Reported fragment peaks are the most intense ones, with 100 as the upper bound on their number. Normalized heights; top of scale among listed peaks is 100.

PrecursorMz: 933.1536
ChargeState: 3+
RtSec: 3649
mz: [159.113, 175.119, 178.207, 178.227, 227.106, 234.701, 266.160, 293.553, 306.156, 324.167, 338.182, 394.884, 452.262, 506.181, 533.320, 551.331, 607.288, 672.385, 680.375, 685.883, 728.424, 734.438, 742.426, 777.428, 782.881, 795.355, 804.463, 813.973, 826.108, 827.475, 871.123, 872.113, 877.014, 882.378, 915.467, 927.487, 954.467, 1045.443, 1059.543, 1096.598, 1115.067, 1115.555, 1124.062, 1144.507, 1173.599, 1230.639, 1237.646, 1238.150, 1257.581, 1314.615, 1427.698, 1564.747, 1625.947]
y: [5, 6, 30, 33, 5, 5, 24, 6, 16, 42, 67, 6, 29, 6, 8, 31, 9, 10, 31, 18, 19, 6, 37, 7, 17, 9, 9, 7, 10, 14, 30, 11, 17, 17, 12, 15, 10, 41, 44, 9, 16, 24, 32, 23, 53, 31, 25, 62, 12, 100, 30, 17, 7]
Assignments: 159.113 a2, 175.119 y1, 227.106 y3(2+), 266.160 internal HK, 306.156 b3-H2O, 324.167 b3, 338.182 y2, 452.262 b4, 533.320 b5-H2O, 551.331 b5, 607.288 y5, 680.375 b6, 685.883 b11(2+), 742.426 b12(2+), 777.428 b7, 782.881 y14(2+), 795.355 y7, 827.475 b14(2+), 871.123 y22(3+), 877.014 b15(2+), 882.378 y8, 927.487 parent-NH3(3+), 954.467 y16(2+), 1045.443 y9, 1059.543 y18(2+), 1115.067 y19-H2O(2+), 1115.555 y19-NH3(2+), 1124.062 y19(2+), 1144.507 y10, 1173.599 y20(2+), 1230.639 b22(2+), 1237.646 y21(2+), 1238.150 y21(2+) 13C, 1257.581 y11, 1314.615 y12, 1427.698 y13, 1564.747 y14
Sequence: SVHKVEPITK(gg)HIGLVYSGMGPDYR
Confidence: 0.99
Modifications: a diglycine remnant of ubiquitin on K10; Elemental formula: C125H197N35O36S; Mass error: +0.3 ppm; Bond coverage: 19 of 23; From protein: Proteasome subunit alpha type-2 (PSMA2, P25787); Species: Homo sapiens; Measured neutral mass: 2796.439 Da; Order taken from the database: S1-V2, T9-K10, G18-M19, G20-P21

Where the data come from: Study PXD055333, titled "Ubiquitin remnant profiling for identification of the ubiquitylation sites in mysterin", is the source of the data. The sample originates from Homo sapiens. Conditions of this sample: strain: HEK293T; material: cells; genotype: mysterin wild type overexpression; extract: K-ε-GG ubiquitin remnant peptide enrichment. The sample was digested using trypsin. These are HCD spectra acquired on Orbitrap Fusion Lumos.